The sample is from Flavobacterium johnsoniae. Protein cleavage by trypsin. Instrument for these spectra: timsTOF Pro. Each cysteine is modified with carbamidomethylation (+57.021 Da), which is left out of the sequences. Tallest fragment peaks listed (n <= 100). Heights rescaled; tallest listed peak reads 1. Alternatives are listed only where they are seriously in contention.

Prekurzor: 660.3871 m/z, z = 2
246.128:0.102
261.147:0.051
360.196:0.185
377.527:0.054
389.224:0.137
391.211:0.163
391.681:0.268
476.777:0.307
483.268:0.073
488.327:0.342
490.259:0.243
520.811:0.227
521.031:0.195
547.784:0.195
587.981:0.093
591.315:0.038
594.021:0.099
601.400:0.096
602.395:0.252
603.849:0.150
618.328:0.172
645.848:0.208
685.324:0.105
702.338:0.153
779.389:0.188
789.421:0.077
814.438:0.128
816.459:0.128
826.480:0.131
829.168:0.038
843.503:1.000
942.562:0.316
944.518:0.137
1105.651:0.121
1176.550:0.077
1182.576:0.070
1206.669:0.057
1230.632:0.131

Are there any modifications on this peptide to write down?
No modifications to list.

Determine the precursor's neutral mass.
Take the m/z, subtract 1.00728, multiply what remains by 2, and you get 1318.760 Da.

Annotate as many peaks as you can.
488.327: y4 | 601.400: y5 +L | 843.503: y7 +NQ | 942.562: y8 +V | 1105.651: y9 +Y | 1206.669: y10 +T | 603.849: y10^2+ | 591.315: b5 | 826.480: y7-NH3 | 360.196: b3-H2O | 702.338: b6-NH3 | 814.438: b7-H2O

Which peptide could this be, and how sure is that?
LTYVNQLLISR (almost certain)

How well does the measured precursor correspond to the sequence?
The error is -0.9 ppm, given a calculated m/z of 660.3877.

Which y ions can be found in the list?
y4, y5, y7, y8, y9 and y10.

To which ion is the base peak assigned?
m/z 843.503: y7, the last 7 residues (NQLLISR), charge 1+.

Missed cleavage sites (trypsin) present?
Missed sites: 0.